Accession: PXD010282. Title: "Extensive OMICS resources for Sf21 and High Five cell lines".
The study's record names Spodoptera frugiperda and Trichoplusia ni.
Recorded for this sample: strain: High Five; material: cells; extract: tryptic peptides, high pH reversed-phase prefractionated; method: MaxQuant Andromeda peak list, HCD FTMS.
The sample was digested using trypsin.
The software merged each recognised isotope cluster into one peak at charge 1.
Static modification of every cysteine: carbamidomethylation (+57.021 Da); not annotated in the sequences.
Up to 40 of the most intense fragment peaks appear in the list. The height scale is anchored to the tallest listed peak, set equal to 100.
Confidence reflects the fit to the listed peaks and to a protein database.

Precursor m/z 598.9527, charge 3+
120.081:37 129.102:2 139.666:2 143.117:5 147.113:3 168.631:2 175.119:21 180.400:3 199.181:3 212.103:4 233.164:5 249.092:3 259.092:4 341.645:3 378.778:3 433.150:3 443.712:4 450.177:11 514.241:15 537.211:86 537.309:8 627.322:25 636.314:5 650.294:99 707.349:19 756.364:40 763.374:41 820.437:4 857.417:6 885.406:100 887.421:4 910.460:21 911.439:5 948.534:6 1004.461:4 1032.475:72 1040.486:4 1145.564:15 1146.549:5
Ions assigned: {"120.081": "immonium F", "175.119": "y(1)", "259.092": "EE internal", "433.150": "y(3)-NH3", "450.177": "y(3)", "514.241": "b(4)", "537.211": "y(4)", "627.322": "b(5)", "650.294": "y(5)", "756.364": "b(6)", "763.374": "y(6)", "857.417": "a(7)", "885.406": "b(7)", "1032.475": "b(8)", "1145.564": "b(9)"}
Sequence: NRENLEEFLLSCDR, 0.99
Elemental formula: C74H119N23O27S | Calculated monoisotopic mass: 1793.8366 Da | Error: -0.2 ppm | Intensity explained: 82%